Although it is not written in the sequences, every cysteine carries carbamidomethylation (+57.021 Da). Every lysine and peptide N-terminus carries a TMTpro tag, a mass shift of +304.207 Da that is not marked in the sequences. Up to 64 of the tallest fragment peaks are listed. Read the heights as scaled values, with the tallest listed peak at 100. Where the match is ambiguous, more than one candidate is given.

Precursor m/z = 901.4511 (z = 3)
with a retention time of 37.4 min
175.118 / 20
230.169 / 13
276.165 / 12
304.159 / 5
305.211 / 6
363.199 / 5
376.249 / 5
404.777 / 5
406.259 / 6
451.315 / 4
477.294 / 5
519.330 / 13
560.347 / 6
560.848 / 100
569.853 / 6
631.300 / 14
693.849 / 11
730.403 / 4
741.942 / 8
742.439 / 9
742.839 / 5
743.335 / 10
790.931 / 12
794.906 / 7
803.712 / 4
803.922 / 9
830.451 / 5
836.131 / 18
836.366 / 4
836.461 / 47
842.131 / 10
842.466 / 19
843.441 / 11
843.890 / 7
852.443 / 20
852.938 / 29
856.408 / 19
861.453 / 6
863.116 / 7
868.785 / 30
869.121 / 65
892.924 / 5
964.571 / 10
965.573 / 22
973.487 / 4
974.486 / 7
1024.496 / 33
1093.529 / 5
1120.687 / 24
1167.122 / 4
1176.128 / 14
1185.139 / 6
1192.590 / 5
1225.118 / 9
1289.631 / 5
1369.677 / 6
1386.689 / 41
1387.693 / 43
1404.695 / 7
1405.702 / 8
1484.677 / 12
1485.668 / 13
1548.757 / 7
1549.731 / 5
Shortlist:
#1 AKTQT[Phospho]PPVS[Phospho]PAPQPTEER	very high, 98%
Modified residues: phosphorylation on T5 and phosphorylation on S9 | Explained intensity: 55% | Bonds covered: 9 of 17 | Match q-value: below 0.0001 | Source protein: Src substrate cortactin (CTTN, Q14247) | Position in protein: 397-414 | Taxon: Homo sapiens | Observed mass: 2701.331 Da | Order not shown by the fragments: T3-Q4, P6-S9, P10-A11, P12-Q13, P14-E16
Interpreted peaks:
175.118 / 20 <y1>
230.169 / 13 <unassigned>
276.165 / 12 <unassigned>
304.159 / 5 <y2>
305.211 / 6 <whole tag>
363.199 / 5 <unassigned>
376.249 / 5 <b1>
404.777 / 5 <b2(2+)>
406.259 / 6 <unassigned>
451.315 / 4 <unassigned>
477.294 / 5 <unassigned>
519.330 / 13 <b4(2+)>
560.347 / 6 <unassigned>
560.848 / 100 <b5-H3PO4(2+)>
569.853 / 6 <unassigned>
631.300 / 14 <y5>
693.849 / 11 <y13-H3PO4(2+)>
730.403 / 4 <unassigned>
741.942 / 8 <unassigned>
742.439 / 9 <unassigned>
742.839 / 5 <y13(2+)>
743.335 / 10 <unassigned>
790.931 / 12 <b9-H3PO4(2+)>
794.906 / 7 <unassigned>
803.712 / 4 <unassigned>
803.922 / 9 <unassigned>
830.451 / 5 <unassigned>
836.131 / 18 <unassigned>
836.366 / 4 <unassigned>
836.461 / 47 <unassigned>
842.131 / 10 <unassigned>
842.466 / 19 <unassigned>
843.441 / 11 <unassigned>
843.890 / 7 <unassigned>
852.443 / 20 <unassigned>
852.938 / 29 <unassigned>
856.408 / 19 <y7>
861.453 / 6 <unassigned>
863.116 / 7 <unassigned>
868.785 / 30 <precursor-H3PO4(3+)>
869.121 / 65 <precursor-H3PO4(3+) isotope>
892.924 / 5 <unassigned>
964.571 / 10 <unassigned>
965.573 / 22 <unassigned>
973.487 / 4 <unassigned>
974.486 / 7 <unassigned>
1024.496 / 33 <y9>
1093.529 / 5 <y10-H3PO4>
1120.687 / 24 <b5-H3PO4>
1167.122 / 4 <unassigned>
1176.128 / 14 <unassigned>
1185.139 / 6 <unassigned>
1192.590 / 5 <y11-H3PO4>
1225.118 / 9 <unassigned>
1289.631 / 5 <y12-H3PO4>
1369.677 / 6 <unassigned>
1386.689 / 41 <y13-H3PO4>
1387.693 / 43 <y13-H3PO4 isotope>
1404.695 / 7 <unassigned>
1405.702 / 8 <unassigned>
1484.677 / 12 <y13>
1485.668 / 13 <y13 isotope>
1548.757 / 7 <unassigned>
1549.731 / 5 <unassigned>

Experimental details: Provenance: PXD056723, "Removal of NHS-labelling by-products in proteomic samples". The study covers Homo sapiens and Bos taurus. Sample conditions: strain: Expi293; material: cell line tryptic peptides; treatment: pooled quench conditions; extract: phosphopeptide enriched (Zr IMAC); pooled channels: Tris, hydroxylamine, methylamine quench. Digestion was done with trypsin. The mass spectrometer used was Orbitrap Ascend, with HCD as the fragmentation method.